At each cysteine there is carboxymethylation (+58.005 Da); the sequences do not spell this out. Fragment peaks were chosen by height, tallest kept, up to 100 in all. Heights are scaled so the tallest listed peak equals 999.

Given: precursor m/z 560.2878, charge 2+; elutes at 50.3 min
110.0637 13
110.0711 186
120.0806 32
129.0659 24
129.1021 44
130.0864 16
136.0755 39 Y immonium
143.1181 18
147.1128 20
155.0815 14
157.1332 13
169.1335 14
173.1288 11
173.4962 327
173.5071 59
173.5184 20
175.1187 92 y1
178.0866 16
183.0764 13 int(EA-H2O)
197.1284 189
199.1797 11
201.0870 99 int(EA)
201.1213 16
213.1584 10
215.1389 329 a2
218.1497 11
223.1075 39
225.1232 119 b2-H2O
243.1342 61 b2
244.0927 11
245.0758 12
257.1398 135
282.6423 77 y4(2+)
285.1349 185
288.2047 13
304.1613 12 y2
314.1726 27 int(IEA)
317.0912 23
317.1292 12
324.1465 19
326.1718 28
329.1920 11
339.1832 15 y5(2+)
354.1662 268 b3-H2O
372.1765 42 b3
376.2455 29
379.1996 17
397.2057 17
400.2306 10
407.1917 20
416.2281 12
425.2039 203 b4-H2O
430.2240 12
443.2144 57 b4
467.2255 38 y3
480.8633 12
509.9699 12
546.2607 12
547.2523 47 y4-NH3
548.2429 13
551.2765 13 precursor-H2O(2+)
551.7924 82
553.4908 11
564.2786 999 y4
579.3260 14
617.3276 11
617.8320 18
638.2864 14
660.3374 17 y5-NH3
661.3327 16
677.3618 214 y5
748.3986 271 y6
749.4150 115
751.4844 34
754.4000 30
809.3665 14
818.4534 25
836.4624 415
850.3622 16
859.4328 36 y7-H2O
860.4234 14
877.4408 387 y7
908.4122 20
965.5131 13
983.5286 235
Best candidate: EIEALPYER
Estimated probability: 99%
Calculated monoisotopic mass: 1118.5608 Da; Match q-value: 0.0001; Precursor neutral mass: 1118.561 Da; Order not shown by the fragments: E1-I2

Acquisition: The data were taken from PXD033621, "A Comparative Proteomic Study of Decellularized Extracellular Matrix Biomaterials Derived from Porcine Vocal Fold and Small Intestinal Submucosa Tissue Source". Origin (species): Sus scrofa. The sample: material: vocal fold; treatment: decellularized. The digest was prepared with trypsin. Instrument | Orbitrap Fusion.